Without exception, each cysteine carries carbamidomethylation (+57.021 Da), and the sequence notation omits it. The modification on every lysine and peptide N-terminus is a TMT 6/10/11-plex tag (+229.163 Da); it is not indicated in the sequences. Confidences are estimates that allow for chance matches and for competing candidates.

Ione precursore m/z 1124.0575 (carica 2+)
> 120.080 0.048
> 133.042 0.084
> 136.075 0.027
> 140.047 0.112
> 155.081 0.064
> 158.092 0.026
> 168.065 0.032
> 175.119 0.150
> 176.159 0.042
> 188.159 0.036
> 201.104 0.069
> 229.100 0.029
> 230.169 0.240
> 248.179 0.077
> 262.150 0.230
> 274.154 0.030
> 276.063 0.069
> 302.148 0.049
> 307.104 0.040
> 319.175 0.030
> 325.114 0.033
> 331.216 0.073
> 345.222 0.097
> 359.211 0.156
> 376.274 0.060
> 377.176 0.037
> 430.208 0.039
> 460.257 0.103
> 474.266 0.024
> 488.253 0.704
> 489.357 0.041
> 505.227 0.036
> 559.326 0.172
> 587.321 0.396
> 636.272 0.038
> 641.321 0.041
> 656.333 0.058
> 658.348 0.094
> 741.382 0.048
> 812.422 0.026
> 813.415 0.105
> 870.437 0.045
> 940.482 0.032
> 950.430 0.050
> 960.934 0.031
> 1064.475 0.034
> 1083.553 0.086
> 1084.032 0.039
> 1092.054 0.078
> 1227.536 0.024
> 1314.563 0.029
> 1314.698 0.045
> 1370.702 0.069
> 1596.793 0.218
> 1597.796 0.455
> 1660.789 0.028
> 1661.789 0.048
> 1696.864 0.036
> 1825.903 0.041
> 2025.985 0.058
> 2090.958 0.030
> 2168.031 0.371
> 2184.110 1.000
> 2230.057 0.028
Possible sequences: {"EEVPEGPYLQAM[Oxidation]PSEGLR": "70%", "EEVPEGP[Oxidation]YLQAMPSEGLR": "25%"}
Protein's organism: Nematostella vectensis
Ion assignments, assuming the first: immonium Y 136.08 | y1-NH3 158.09 | y1 175.12 | cleaved tag 230.17 | a1 331.22 | y3 345.22 | b1 359.21 | a2 460.26 | y4 474.27 | b2 488.25 | a3 559.33 | b3 587.32 | y6-NH3 641.32 | y6 658.35 | y7-CH4SO 741.38 | y8-CH4SO 812.42 | b5 813.42 | b6 870.44 | y9-CH4SO 940.48 | precursor-CH4SO++ 1092.05 | y13-CH4SO 1370.70 | y15-CH4SO 1596.79 | y15 1660.79 | y15 iso1 1661.79

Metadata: Material from Nematostella vectensis was analysed. Experimental condition: material: decellularized mesoglea (extracellular matrix). Protein cleavage by trypsin. Instrument used: Q Exactive.